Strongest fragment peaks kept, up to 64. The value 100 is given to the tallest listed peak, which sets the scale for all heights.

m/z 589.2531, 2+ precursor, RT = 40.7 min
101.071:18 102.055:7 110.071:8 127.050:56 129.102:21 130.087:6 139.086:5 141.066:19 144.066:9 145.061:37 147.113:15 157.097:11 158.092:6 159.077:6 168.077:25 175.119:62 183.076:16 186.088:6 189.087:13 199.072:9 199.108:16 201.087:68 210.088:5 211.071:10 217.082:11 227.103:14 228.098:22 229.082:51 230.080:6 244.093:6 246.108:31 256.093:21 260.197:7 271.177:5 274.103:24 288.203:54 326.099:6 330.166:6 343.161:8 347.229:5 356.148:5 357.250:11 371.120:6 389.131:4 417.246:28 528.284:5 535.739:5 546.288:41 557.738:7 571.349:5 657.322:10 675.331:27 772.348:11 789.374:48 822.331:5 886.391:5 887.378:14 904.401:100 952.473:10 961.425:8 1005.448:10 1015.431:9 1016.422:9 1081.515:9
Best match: [Carbamidomethyl]-DTDNEEEIR 0.90
Calculated mass: 1176.4895 Da
Intensity explained: 53%
Neutral mass: 1176.492 Da
Residues the ladder does not order: none
Interpreted peaks: {"102.055": "E immonium", "145.061": "a1", "158.092": "y1-17", "175.119": "y1", "189.087": "internal TD-28", "199.072": "internal TD-18", "217.082": "internal TD", "244.093": "internal NE", "246.108": "a2", "256.093": "b2-18", "271.177": "y2-17", "274.103": "b2", "288.203": "y2", "371.120": "b3-18", "389.131": "b3", "417.246": "y3", "546.288": "y4", "657.322": "y5-18", "675.331": "y5", "772.348": "y6-17", "789.374": "y6", "886.391": "y7-18", "887.378": "y7-17", "904.401": "y7", "1005.448": "y8"}

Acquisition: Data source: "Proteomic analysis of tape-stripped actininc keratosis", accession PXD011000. Sample from Homo sapiens. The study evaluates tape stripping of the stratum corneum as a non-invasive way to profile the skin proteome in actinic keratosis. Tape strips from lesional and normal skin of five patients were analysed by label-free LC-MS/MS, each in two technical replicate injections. Sample conditions: material: skin stratum corneum (tape strip); clinical group: actinic keratosis lesion. Peptides were generated by digestion with trypsin. Recorded with HCD fragmentation (instrument: Q Exactive).